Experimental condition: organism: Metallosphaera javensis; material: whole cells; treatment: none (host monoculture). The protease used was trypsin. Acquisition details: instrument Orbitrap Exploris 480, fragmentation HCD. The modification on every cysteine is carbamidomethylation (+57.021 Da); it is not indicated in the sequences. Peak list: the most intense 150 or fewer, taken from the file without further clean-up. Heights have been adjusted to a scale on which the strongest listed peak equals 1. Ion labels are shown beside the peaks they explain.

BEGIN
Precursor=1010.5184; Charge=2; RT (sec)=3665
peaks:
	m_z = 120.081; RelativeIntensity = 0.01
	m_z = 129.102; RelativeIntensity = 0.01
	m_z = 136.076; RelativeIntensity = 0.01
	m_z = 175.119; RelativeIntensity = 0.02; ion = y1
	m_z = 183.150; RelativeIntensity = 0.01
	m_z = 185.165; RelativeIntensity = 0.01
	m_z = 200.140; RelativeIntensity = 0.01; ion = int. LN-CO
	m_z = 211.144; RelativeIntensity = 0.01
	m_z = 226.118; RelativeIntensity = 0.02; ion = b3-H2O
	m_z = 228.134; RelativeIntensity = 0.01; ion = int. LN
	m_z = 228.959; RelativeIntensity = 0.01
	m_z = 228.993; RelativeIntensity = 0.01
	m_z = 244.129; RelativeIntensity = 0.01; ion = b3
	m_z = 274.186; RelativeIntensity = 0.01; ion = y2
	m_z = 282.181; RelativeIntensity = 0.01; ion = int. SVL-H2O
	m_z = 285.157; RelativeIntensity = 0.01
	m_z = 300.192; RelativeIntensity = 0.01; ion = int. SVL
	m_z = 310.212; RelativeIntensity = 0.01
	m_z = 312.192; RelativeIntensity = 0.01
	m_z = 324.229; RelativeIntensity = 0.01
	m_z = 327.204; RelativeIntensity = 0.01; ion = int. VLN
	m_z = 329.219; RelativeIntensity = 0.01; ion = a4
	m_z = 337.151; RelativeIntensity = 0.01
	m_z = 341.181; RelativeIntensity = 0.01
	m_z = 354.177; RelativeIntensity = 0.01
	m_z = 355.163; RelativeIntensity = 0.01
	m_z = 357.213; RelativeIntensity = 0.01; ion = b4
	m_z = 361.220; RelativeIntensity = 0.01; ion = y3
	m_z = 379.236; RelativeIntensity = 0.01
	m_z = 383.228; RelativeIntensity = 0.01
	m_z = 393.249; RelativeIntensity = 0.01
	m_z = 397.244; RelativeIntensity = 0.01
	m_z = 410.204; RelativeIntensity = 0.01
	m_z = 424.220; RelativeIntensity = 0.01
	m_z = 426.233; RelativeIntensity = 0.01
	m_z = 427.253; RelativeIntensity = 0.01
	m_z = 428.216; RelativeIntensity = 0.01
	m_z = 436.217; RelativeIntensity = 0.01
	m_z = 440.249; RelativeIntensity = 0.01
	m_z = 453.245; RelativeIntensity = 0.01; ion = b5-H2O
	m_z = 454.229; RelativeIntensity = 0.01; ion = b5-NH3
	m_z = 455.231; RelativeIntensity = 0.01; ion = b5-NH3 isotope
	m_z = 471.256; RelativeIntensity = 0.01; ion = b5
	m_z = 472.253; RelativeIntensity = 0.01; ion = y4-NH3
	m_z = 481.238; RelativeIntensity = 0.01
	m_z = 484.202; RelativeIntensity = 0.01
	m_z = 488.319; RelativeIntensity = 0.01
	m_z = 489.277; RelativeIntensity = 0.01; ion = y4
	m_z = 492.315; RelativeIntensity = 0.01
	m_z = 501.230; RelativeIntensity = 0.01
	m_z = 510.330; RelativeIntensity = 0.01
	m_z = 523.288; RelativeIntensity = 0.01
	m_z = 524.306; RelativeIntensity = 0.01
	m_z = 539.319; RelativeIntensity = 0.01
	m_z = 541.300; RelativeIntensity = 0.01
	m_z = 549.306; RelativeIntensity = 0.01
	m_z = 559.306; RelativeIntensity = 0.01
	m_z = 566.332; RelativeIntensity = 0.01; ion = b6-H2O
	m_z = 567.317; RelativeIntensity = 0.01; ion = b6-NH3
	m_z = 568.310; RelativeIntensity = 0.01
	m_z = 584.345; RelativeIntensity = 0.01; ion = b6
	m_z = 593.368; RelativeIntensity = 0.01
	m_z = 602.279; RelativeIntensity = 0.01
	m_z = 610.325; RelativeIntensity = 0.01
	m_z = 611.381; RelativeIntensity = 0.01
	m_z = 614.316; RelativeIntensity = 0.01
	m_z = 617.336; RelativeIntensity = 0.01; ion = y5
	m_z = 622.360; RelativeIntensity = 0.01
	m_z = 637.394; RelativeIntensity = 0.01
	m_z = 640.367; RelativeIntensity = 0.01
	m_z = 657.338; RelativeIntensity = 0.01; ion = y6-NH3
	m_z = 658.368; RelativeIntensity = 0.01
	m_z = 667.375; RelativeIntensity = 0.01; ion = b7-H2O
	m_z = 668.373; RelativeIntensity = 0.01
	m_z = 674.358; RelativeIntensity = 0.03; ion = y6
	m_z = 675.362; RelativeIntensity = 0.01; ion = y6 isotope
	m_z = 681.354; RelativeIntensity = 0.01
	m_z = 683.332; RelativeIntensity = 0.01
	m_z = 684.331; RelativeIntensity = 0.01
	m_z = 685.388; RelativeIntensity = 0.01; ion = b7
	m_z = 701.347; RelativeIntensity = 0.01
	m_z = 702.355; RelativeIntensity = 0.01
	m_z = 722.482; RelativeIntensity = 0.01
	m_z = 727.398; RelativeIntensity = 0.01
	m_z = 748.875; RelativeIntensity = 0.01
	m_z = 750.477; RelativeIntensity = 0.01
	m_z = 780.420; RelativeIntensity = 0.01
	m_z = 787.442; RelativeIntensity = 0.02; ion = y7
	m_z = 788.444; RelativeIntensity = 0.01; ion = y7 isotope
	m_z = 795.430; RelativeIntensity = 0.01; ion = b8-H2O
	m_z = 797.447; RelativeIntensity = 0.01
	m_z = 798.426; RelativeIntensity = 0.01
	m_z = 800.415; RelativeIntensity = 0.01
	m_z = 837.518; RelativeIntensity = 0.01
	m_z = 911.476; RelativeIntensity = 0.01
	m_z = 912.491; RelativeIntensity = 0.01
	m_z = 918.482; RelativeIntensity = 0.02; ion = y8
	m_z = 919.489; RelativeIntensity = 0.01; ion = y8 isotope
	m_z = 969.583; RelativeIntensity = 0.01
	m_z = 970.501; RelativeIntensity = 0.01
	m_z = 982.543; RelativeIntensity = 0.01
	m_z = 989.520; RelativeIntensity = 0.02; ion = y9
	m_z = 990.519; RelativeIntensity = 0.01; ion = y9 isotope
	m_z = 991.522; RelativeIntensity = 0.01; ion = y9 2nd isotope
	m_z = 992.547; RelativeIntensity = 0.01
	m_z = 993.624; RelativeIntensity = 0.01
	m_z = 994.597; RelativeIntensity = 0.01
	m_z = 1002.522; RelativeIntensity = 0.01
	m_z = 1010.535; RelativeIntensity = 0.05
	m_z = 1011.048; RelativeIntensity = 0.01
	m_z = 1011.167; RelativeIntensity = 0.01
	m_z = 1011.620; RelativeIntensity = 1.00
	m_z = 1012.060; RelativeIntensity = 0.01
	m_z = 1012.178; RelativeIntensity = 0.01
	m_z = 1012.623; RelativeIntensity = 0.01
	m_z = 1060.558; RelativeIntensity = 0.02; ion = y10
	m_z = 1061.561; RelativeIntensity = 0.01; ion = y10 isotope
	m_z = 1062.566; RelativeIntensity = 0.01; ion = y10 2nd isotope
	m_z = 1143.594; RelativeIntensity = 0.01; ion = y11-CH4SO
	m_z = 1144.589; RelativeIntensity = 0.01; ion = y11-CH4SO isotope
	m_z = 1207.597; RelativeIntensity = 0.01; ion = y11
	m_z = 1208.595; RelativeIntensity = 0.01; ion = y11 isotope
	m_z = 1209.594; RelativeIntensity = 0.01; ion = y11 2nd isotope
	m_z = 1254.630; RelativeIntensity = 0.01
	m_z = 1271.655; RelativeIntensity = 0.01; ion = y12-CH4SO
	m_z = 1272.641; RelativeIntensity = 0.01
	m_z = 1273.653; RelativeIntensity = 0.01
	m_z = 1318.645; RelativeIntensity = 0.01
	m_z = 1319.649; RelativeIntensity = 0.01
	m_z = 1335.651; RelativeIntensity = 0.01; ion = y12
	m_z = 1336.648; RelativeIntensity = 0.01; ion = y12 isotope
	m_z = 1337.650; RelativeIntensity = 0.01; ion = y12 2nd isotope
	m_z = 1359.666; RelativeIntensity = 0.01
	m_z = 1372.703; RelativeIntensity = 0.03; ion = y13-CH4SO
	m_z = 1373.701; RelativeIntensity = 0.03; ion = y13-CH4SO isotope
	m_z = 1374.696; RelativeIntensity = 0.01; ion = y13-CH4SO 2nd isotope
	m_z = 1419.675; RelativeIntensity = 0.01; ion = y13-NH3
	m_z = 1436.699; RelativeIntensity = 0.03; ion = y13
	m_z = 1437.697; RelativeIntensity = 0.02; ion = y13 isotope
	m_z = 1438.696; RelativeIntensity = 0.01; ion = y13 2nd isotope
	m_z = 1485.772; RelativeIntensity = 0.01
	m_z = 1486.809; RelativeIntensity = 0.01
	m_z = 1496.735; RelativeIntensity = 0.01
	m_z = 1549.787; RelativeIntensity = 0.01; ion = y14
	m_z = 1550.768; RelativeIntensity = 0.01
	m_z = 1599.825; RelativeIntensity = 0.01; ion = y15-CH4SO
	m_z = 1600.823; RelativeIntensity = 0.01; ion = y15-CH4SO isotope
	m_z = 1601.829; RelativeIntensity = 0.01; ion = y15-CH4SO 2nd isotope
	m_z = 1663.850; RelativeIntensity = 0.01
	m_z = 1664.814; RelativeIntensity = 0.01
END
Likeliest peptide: GSVLNITQM(+15.99)AAMLGQQSVR
Assignment confidence: 0.99
Calculated monoisotopic mass: 2019.0241 Da
Intensity explained: 28%
Measured neutral mass: 2019.022 Da